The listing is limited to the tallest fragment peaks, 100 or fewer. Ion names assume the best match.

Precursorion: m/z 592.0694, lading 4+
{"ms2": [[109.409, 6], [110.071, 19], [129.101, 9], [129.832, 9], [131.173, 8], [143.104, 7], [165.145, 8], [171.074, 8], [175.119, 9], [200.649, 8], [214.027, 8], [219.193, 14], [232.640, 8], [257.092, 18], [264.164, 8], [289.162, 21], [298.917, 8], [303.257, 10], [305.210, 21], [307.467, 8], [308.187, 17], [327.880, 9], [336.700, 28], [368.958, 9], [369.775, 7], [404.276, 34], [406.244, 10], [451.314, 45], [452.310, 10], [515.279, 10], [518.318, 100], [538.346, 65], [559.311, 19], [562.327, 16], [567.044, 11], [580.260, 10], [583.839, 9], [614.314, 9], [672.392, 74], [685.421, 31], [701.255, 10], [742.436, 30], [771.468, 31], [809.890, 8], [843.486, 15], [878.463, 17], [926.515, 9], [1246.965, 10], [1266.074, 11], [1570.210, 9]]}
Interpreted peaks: 451.314 [y1] | 538.346 [y2] | 685.421 [y3] | 742.436 [y4] | 843.486 [y5] | 404.276 [b1] | 518.318 [b2] | 672.392 [b4] | 771.468 [b5] | 926.515 [y6-H2O] | 305.210 [intact tag]
Peptide candidates:
#1 (+304.21)-VNPGVGSGGFSASTTGFSK(+304.21) (99%)
PTMs: an iTRAQ 8-plex tag on the N-terminus and an iTRAQ 8-plex tag on K19 | Calculated monoisotopic mass: 2364.2535 Da | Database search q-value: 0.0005 | Protein match: Orn/DAP/Arg decarboxylase 2 N-terminal domain-containing protein (PTTT1_LOCUS40689, A0A8J9TAG8) | Position in protein: 183-201 | Stretches of unproven order: P3-G4, G6-T14

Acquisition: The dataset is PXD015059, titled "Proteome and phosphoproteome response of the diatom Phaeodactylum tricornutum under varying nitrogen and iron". Sample organism: Phaeodactylum tricornutum. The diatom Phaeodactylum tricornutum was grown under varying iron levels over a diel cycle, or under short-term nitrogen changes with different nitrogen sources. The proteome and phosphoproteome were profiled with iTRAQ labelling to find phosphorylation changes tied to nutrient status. Sample conditions: material: cells. Digestion protease: trypsin. Data were collected on LTQ Orbitrap Velos.